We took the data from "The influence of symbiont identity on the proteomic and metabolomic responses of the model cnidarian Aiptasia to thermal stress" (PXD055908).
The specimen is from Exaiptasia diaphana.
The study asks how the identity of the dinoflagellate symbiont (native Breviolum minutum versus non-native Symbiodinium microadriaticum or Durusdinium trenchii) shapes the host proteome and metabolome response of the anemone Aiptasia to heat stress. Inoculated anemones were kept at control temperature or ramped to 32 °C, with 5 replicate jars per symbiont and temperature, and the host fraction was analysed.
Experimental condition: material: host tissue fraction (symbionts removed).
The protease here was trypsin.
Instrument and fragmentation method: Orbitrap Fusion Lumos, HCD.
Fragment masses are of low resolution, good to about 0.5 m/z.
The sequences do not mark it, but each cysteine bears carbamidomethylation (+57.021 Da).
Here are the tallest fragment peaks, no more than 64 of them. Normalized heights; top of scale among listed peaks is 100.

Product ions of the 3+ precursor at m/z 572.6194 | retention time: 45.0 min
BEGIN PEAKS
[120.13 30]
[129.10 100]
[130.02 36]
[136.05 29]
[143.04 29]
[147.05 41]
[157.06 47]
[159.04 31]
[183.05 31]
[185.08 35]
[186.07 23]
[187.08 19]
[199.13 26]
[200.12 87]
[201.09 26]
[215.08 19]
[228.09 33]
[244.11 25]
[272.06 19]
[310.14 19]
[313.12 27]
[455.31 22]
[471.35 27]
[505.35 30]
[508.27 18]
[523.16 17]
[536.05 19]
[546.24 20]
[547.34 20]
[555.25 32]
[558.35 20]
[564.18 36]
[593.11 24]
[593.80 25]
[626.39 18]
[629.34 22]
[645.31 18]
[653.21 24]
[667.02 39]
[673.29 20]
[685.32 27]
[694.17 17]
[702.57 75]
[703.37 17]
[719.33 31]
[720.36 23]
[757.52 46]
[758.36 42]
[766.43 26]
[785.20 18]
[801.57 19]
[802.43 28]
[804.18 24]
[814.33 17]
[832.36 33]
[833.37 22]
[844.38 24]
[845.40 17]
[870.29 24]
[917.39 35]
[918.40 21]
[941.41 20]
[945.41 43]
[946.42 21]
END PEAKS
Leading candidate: LAQAFDEAGNKNFYK
How sure: near certain, 99%
Elemental formula: C78H114N20O24; Calculated mass: 1714.8315 Da; Precursor error: +2.8 ppm; Explained intensity: 33%; Backbone bonds with an ion: 9 of 14; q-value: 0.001; Source protein: Uncharacterized protein (A0A913XQ72); Protein's organism: Exaiptasia diaphana; Neutral mass: 1714.836 Da; Stretches of unproven order: L1-A2, G9-F13
Interpreted peaks:
- 147.05: y1
- 310.14: y2
- 870.29: y7
- 941.41: y8
- 471.35: y8(2+)
- 536.05: y9(2+)
- 593.11: y10(2+)
- 667.02: y11(2+)
- 702.57: y12(2+)
- 766.43: y13(2+)
- 185.08: b2
- 313.12: b3
- 785.20: b14(2+)
- 129.10: y1-H2O
- 629.34: b6-NH3
- 157.06: a2
- 120.13: imm F
- 136.05: imm Y